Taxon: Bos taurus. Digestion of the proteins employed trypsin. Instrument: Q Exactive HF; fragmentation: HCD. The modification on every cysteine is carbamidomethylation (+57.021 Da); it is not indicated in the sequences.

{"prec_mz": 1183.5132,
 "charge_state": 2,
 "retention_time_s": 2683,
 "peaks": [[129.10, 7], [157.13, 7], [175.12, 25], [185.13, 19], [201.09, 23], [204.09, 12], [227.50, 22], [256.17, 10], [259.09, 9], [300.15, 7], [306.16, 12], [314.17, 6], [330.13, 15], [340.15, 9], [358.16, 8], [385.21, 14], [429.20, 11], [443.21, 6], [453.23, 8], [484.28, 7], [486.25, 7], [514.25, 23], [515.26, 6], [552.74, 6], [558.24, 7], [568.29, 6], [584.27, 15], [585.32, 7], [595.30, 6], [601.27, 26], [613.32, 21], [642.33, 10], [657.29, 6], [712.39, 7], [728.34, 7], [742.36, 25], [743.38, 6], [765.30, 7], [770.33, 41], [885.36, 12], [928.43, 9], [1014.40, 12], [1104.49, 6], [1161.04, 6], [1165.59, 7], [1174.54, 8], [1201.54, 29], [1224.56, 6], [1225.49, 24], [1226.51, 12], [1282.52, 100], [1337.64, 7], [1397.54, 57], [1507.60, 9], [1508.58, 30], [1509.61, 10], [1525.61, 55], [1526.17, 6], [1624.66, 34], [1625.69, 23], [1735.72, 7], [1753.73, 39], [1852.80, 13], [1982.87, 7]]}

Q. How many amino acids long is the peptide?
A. Number of residues: 21.

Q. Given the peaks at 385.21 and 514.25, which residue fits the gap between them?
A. The gap comes to 129.04. The residue that fits is glutamate (E), residue mass 129.04.

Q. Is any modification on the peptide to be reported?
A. Nope.

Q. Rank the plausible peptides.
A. ALAEEVEVQDGPNEDGEMFMR (prob. 99%)

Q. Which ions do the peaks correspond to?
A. 175.12 y1+, 306.16 y2+, 453.23 y3+, 584.27 y4+, 770.33 y6+, 885.36 y7+, 1014.40 y8+, 1225.49 y10+, 1282.52 y11+, 1397.54 y12+, 1525.61 y13+, 1624.66 y14+, 1753.73 y15+, 1852.80 y16+, 185.13 b2+, 256.17 b3+, 385.21 b4+, 514.25 b5+, 613.32 b6+, 742.36 b7+, 1507.60 y13-H2O+, 1508.58 y13-NH3+, 1735.72 y15-H2O+, 595.30 b6-H2O+, 157.13 a2+, 486.25 a5+, 201.09 internal AE, 259.09 internal EE, 314.17 internal LAE, 330.13 internal AEE, 358.16 internal EEV, 429.20 internal AEEV, 443.21 internal LAEE

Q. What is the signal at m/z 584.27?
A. It is y4+ at m/z 584.27: the last 4 residues (MFMR), charge 1+.

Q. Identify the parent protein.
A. Cytochrome c1, heme protein, mitochondrial (CYC1, P00125), residues 147 to 167.

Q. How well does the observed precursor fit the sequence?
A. A theoretical m/z of 1183.5174 puts the error at -3.5 ppm.

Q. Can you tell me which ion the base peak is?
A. That's y11+ at m/z 1282.52, in other words the last 11 residues (GPNEDGEMFMR), charge 1+.